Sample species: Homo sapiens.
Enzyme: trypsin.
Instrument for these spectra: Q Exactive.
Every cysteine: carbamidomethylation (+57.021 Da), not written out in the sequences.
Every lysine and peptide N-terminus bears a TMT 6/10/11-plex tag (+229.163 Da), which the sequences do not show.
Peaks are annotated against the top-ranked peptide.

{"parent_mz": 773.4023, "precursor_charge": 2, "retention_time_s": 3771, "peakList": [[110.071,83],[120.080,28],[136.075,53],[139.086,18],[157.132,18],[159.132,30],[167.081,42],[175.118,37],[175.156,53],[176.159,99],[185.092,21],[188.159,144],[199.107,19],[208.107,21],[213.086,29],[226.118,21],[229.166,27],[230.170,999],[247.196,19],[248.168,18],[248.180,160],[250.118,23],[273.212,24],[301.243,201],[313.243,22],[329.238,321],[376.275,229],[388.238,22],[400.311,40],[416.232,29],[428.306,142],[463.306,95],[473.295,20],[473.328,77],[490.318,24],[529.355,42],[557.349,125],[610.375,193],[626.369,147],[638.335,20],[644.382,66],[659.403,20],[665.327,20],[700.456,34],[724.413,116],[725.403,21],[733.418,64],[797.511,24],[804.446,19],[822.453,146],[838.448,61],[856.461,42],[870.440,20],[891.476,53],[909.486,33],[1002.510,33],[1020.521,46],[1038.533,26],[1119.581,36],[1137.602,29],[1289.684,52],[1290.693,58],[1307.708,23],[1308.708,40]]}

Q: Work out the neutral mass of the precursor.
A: 1544.790 Da, obtained as 2 × (m/z − 1.00728).

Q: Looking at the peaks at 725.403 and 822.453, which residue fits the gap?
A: Gap of 97.050 observed, consistent with residue mass 97.053 for proline (P).

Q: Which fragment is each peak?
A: {"y1 +K": 376.275, "y2 +S": 463.306, "y3 +F": 610.375, "y4 +D": 725.403, "y5 +P": 822.453, "b1 +V": 329.238, "b2 +V": 428.306, "b3 +E": 557.349, "y5-18": 804.446, "y6-98": 891.476, "y7-98": 1020.521, "y8-98": 1119.581, "b4-98": 626.369, "b6-98": 838.448, "a1": 301.243, "a2": 400.311, "a3": 529.355, "parent-98(2+)": 724.413, "int PD-28": 185.092, "int PD": 213.086, "imm. F": 120.080, "whole tag": 230.170}

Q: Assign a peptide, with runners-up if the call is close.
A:
1. VVES[Phospho]PDFSK - 99%

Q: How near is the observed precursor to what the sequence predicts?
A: Theoretical m/z = 773.4019, thus error = +0.5 ppm.

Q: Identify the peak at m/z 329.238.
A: Ion: b1. m/z: 329.238. Corresponds to the first residue (V), charge 1+.

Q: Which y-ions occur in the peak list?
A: y1, y2, y3, y4 and y5.